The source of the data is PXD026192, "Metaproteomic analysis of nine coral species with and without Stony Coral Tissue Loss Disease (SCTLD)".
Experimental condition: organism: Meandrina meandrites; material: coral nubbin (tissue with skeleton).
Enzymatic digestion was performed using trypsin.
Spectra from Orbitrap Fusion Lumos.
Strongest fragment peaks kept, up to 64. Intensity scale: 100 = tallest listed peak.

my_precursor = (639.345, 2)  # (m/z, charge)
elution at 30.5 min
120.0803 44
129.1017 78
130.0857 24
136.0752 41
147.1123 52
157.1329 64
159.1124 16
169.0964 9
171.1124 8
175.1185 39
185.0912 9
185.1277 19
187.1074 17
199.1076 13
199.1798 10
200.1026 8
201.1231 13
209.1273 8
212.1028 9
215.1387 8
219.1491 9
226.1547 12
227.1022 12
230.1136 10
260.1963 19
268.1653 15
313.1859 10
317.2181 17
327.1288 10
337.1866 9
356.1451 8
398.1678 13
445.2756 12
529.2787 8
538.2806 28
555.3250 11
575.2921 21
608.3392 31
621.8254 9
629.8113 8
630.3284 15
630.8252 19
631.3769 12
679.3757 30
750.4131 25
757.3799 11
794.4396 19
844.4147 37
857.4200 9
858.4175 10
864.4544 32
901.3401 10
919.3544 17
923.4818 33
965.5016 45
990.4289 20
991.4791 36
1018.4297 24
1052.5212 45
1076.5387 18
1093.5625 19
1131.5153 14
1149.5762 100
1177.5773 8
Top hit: AIQTNAAYQGLK (prob. 99%)
Chemical formula: C56H92N16O18
Matched intensity: 43%
Backbone bonds with an ion: 10 of 11
Precursor neutral mass: 1276.675 Da
Cleavage: one end was not made by the enzyme
Residues the ladder does not order: A1-I2
Annotated peaks: y1 at 147.1123 | y2 at 260.1963 | y3 at 317.2181 | y4 at 445.2756 | y5 at 608.3392 | y6 at 679.3757 | y7 at 750.4131 | y8 at 864.4544 | y9 at 965.5016 | y10 at 1093.5625 | b2 at 185.1277 | b3 at 313.1859 | y1-H2O at 129.1017 | y1-NH3 at 130.0857 | y10-NH3 at 1076.5387 | y10-H2O 2+ at 538.2806 | a2 at 157.1329 | p-NH3 2+ at 630.8252 | Imm-Y at 136.0752